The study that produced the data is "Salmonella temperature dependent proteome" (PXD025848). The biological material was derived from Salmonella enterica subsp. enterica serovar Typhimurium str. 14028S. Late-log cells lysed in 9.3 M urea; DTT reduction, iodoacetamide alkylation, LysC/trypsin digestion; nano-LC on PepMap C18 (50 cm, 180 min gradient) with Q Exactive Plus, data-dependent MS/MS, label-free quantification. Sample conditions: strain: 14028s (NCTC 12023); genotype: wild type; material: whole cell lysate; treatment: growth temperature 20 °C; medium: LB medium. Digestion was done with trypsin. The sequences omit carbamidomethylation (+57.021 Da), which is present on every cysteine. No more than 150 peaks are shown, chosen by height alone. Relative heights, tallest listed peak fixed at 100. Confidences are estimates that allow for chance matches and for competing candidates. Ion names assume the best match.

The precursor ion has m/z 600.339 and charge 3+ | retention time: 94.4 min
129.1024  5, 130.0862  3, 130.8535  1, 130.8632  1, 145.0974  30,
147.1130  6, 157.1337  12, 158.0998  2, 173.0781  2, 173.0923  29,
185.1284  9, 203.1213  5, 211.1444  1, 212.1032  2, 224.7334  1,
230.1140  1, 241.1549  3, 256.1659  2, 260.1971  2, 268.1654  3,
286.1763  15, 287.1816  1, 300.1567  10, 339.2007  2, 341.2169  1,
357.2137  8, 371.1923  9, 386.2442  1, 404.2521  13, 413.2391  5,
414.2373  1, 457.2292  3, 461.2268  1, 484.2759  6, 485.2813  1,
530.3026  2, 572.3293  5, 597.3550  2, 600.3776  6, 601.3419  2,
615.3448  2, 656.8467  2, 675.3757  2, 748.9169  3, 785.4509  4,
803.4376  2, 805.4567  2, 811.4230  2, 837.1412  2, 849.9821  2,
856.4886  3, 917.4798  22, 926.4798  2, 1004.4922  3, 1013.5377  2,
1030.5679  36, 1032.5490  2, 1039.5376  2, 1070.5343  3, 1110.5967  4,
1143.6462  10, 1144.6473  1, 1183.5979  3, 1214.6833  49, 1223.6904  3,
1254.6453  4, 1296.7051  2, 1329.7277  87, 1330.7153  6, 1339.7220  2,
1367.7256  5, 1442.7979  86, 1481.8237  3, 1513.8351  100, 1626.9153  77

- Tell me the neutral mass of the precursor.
  1797.995 Da, obtained as 3 × (m/z − 1.00728).

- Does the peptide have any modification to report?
  None to report.

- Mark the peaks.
  147.1130 -> y1 +K, 260.1971 -> y2 +I, 404.2521 -> y4 +SG, 675.3757 -> y6 +RD, 803.4376 -> y7 +Q, 917.4798 -> y8 +N, 1030.5679 -> y9 +I, 1143.6462 -> y10 +I, 572.3293 -> y10(2+), 1214.6833 -> y11 +A, 1442.7979 -> y13 +ID, 1513.8351 -> y14 +A, 1626.9153 -> y15 +L, 173.0923 -> b2 +TA, 286.1763 -> b3 +L, 357.2137 -> b4 +A, 129.1024 -> y1-H2O, 130.0862 -> y1-NH3, 386.2442 -> y4-H2O, 1013.5377 -> y9-NH3, 656.8467 -> y12-NH3(2+), 805.4567 -> y15-NH3(2+), 268.1654 -> b3-H2O, 339.2007 -> b4-H2O, 145.0974 -> a2, 157.1337 -> internal-AL-CO, 185.1284 -> internal-AL, 256.1659 -> internal-ALA, 300.1567 -> internal-AID, 341.2169 -> internal-IIN, 371.1923 -> internal-AIDA, 413.2391 -> internal-LAID, 287.1816 -> b3 13C, 1144.6473 -> y10 13C

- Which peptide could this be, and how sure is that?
  TALAIDAIINQRDSGIK
Reliability: very high, 99%

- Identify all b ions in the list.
  b2, b3 and b4.

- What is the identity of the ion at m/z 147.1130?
  m/z 147.1130: y1, the last residue (K), charge 1+.